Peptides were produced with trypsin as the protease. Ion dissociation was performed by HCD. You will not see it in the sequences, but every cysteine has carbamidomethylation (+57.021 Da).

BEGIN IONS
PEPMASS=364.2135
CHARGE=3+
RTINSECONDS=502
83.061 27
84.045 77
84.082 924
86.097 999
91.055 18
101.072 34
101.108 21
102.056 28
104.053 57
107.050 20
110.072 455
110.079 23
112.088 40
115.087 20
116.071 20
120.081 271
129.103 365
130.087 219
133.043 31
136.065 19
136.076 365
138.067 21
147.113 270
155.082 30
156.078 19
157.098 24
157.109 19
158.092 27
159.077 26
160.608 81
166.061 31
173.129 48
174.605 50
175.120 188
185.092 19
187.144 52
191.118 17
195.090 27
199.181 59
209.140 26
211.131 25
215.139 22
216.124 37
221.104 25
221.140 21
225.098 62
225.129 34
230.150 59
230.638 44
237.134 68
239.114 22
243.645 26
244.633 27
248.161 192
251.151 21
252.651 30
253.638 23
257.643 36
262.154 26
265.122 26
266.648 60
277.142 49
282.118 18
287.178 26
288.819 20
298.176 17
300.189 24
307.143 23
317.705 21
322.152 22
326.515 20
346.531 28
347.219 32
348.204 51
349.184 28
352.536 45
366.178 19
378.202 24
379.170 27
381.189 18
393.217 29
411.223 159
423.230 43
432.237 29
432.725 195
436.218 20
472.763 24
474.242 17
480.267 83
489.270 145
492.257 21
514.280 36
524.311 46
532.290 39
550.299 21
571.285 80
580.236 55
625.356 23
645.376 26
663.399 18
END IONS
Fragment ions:
y1+: 147.113
y2+: 248.161
y3+: 411.223
y4+: 524.311
y5+: 625.356
y7++: 432.237
b8++: 472.763
y1-H2O+: 129.103
y1-NH3+: 130.087
y2-H2O+: 230.150
y2-NH3++: 116.071
y3-H2O+: 393.217
y7-H2O++: 423.230
b3-H2O+: 347.219
b3-NH3+: 348.204
b3-NH3++: 174.605
b4-NH3++: 225.129
b5-NH3+: 550.299
a1+: 101.108
int. TI-CO: 187.144
int. VH-CO: 209.140
int. TI: 215.139
int. HT-H2O: 221.104
int. VH: 237.134
int. HT: 239.114
int. TIY: 378.202
Imm-K-NH3: 84.082
Imm-L/I: 86.097
Imm-H: 110.072
Imm-Y: 136.076
Rank 1: KVHTTIYTK (confidence 0.99)
Molecular formula: C50H83N13O14
Calculated monoisotopic mass: 1089.6182 Da
Matched intensity: 62%
Backbone bonds with an ion: 6 of 8
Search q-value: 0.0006
Order taken from the database: K1-V2, H3-T4